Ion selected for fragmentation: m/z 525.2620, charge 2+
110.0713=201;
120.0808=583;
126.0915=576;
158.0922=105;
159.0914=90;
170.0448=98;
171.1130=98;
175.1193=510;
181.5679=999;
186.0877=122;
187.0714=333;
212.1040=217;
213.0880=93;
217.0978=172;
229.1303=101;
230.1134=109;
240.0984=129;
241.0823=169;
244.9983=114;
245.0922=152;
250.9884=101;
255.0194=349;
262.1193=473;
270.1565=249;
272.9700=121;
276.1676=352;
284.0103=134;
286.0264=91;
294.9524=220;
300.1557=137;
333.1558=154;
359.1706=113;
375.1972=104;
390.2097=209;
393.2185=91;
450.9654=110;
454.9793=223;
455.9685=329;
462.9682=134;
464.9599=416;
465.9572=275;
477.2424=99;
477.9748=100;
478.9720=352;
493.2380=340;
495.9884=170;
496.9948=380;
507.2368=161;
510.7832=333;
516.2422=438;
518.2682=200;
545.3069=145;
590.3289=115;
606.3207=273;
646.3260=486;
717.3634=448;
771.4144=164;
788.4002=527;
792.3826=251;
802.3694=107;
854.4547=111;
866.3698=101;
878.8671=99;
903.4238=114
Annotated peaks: 175.1193 y(1), 390.2097 y(3), 518.2682 y(4), 646.3260 y(5), 717.3634 y(6), 788.4002 y(7), 262.1193 b(2), 333.1558 b(3), 158.0922 y(1)-NH3, 245.0922 b(2)-NH3, 120.0808 imm F
Plausible peptides: {"FNAAQQSQR": "99%"}
Chemical formula: C43H68N16O15
Cleavages seen: 6 of 8
Neutral mass: 1048.509 Da
Order not fixed by the main ion series: F1-N2, S7-Q8

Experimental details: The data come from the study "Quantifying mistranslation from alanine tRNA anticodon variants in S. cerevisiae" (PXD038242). Sample organism: Saccharomyces cerevisiae. Sample conditions: material: cells; medium: medium lacking leucine and uracil. The protease here was trypsin. The spectra come from Orbitrap Eclipse, and fragmentation was by HCD.